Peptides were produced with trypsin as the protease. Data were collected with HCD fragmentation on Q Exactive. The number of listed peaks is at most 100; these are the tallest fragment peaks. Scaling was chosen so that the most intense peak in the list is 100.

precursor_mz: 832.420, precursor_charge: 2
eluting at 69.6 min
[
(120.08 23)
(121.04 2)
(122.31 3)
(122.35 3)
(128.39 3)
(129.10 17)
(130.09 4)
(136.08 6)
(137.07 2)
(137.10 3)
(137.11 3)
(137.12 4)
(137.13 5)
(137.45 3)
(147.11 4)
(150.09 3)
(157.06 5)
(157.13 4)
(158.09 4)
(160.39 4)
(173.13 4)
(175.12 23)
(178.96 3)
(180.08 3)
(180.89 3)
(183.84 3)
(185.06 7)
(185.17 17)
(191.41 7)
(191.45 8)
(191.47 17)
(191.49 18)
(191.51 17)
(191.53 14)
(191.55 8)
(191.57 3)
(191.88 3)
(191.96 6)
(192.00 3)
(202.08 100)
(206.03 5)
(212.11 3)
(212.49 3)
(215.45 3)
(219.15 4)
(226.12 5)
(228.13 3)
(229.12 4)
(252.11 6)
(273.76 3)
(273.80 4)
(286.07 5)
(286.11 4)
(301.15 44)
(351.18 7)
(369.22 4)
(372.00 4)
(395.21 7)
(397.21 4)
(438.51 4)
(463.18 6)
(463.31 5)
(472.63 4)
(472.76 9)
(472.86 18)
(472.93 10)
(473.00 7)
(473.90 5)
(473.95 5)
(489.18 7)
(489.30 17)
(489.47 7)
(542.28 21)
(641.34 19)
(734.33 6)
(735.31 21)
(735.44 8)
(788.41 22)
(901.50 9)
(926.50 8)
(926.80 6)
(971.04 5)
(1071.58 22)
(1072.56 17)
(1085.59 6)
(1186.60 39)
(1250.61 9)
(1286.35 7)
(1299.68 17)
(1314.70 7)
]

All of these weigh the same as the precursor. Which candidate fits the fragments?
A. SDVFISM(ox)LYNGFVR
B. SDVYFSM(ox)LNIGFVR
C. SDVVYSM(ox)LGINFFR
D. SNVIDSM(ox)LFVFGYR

D: SNVIDSM(ox)LFVFGYR. How many b and y ions match? 1 for A, 1 for B, 1 for C and 9 for D.

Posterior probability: 99%
Marked peaks:
immonium F 120.08
immonium Y 136.08
y1-NH3 158.09
y1 175.12
b2-NH3 185.06
b2 202.08
b3 301.15
y3 395.21
b4-NH3 397.21
y4 542.28
y5 641.34
y6 788.41
y7 901.50
y10-CH4SO 1186.60
y10 1250.61
y11-CH4SO 1299.68